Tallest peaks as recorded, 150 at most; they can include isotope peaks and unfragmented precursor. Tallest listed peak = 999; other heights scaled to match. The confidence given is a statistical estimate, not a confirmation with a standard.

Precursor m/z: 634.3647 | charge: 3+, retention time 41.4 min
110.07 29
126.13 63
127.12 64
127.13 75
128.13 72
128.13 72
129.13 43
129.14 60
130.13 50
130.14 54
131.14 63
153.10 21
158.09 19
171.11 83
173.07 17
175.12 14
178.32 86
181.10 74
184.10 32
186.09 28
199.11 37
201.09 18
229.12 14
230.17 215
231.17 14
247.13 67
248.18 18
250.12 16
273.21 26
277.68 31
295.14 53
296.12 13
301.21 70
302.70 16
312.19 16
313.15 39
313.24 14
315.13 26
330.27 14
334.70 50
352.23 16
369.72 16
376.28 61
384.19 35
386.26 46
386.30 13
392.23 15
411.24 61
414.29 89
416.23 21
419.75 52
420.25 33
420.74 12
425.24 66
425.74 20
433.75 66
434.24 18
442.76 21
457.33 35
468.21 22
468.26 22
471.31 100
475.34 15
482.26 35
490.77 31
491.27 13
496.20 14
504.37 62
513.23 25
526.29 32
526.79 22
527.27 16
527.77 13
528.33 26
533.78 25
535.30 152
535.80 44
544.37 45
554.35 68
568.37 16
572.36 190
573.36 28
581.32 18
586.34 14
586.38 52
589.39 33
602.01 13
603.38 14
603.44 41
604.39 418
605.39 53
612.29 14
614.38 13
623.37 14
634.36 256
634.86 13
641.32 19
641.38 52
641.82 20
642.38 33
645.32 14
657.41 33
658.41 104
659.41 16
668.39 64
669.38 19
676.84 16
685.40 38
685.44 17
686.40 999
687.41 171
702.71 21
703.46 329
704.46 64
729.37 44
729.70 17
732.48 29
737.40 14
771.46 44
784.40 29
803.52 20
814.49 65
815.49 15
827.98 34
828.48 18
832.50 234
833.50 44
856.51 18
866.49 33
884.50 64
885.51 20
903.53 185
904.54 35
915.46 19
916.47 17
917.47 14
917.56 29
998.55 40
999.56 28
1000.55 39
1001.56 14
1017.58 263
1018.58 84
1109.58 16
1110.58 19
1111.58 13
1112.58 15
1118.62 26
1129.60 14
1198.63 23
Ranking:
1) (tmt)-ALGTNPTNAEVK(succ)K(tmt) (90%)
Elemental formula: C77[13C]8H143N19[15N]2O27 | Error: +2.7 ppm | Protein match: Myosin light chain 1/3, skeletal muscle isoform (Myl1, P05977) | Location: 75-87 | Species: Mus musculus | Observed mass: 1900.072 Da | Order not fixed by the main ion series: none
Peak labels: 376.28 -> y1, 604.39 -> y2, 302.70 -> y2^2+, 703.46 -> y3, 352.23 -> y3^2+, 832.50 -> y4, 903.53 -> y5, 1017.58 -> y6, 1118.62 -> y7, 301.21 -> b1, 414.29 -> b2, 471.31 -> b3, 572.36 -> b4, 686.40 -> b5, 884.50 -> b7, 998.55 -> b8, 1198.63 -> b10, 586.38 -> y2-18, 685.44 -> y3-18, 814.49 -> y4-18, 1000.55 -> y6-17, 554.35 -> b4-18, 668.39 -> b5-18, 669.38 -> b5-17, 866.49 -> b7-18, 273.21 -> a1, 386.30 -> a2, 544.37 -> a4, 658.41 -> a5, 856.51 -> a7, 158.09 -> int NA-28, 171.11 -> int LG, 181.10 -> int PT-18, 186.09 -> int NA, 199.11 -> int PT, 201.09 -> int AE, 229.12 -> int EV, 295.14 -> int TNP-18, 313.15 -> int TNP, 315.13 -> int NAE, 384.19 -> int PTNA, 513.23 -> int PTNAE, 612.29 -> int PTNAEV, 230.17 -> whole tag, 126.13 -> reporter, 127.12 -> reporter, 127.13 -> reporter, 128.13 -> reporter, 128.13 -> reporter, 129.13 -> reporter, 129.14 -> reporter, 130.13 -> reporter, 130.14 -> reporter, 131.14 -> reporter, 231.17 -> whole tag 13C, 573.36 -> b4 13C, 605.39 -> y2 13C, 659.41 -> a5 13C, 687.41 -> b5 13C, 704.46 -> y3 13C, 815.49 -> y4-18 13C, 833.50 -> y4 13C, 885.51 -> b7 13C, 904.54 -> y5 13C, 999.56 -> b8 13C, 1001.56 -> y6-17 13C, 1018.58 -> y6 13C

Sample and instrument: Derived from Mus musculus. Experimental condition: strain: C57BL/6J; material: quadriceps muscle; extract: TiO2 phosphopeptide enrichment (acetyl-lysine flow-through); sex: male; mixed groups: young, aged, aged + Corylin, pooled reference. The digest was prepared with trypsin. Which instrument? Orbitrap Fusion Lumos.